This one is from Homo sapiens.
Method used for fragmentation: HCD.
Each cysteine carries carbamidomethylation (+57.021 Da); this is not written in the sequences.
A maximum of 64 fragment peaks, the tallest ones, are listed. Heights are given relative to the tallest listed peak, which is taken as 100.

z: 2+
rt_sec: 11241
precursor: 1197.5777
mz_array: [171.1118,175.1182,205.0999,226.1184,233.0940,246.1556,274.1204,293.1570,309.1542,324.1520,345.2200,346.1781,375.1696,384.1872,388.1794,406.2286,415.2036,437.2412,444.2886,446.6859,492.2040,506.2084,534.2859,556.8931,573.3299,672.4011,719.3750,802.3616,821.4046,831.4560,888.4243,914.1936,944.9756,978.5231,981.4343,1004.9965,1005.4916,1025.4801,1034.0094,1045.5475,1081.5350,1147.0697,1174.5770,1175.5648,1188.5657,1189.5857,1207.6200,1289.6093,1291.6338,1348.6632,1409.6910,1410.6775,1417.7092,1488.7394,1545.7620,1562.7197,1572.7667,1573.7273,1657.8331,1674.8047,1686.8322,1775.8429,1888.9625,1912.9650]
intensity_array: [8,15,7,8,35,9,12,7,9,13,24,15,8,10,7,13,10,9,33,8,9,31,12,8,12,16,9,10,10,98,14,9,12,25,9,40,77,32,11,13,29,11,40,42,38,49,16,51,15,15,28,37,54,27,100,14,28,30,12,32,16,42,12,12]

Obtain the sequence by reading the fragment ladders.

Precursor (2+) at m/z 1197.5777: neutral mass 2393.141 Da.

y series, read from the C-terminus, starting from water plus a proton (19.018):
y1 175.1182: +156.1004 = R
y2 246.1556: +71.0374 = A
y3 345.2200: +99.0644 = V
y4 444.2886: +99.0686 = V
y5 573.3299: +129.0413 = E
y6 672.4011: +99.0712 = V
y? 1045.5475: +373.1464 = an open gap
y? 1174.5770: +129.0295 = E
y? 1289.6093: +115.0323 = D
y? 1417.7092: +128.0999 = K
y? 1488.7394: +71.0302 = A
y? 1545.7620: +57.0226 = G
y? 1674.8047: +129.0427 = E
y? 1775.8429: +101.0382 = T
Subtract the last y ion from the whole peptide (MH+): 618.31 = an open gap

Starting from a proton (1.007), the b series reads from the N-terminus:
b2 233.0940: +232.0867 = perhaps M + T (order unknown)
b3 346.1781: +113.0841 = L/I
b4 506.2084: +160.0303 = C(+57.02)

Between the cleavages of b 506.2084 and y 1775.8429, by the precursor mass: 113.10 = L/I

Combined: {232.0867}LCLTEGAKDE{373.1464}VEVVAR. These steps give only the mass of each gap. Any L could be I.

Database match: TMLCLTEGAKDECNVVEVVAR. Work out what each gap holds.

- TM: calculated 232.088, observed 232.0867
- C(+57.02)NV: calculated 373.142, observed 373.1464
Total: 2393.139 Da calculated, 2393.141 Da from the precursor.

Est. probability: 99%
Fragment ions: 171.11 is internal-VA | 175.12 is y1 | 205.10 is a2 | 233.09 is b2 | 246.16 is y2 | 274.12 is internal-LC | 345.22 is y3 | 346.18 is b3 | 375.17 is internal-CLT | 444.29 is y4 | 506.21 is b4 | 573.33 is y5 | 672.40 is y6 | 888.42 is y16++ | 944.98 is y17++ | 1025.48 is b18++ | 1045.55 is y9 | 1081.54 is y19++ | 1147.07 is y20++ | 1174.58 is y10 | 1188.57 is precursor-H2O++ | 1289.61 is y11 | 1417.71 is y12 | 1488.74 is y13 | 1545.76 is y14 | 1674.80 is y15 | 1775.84 is y16 | 1888.96 is y17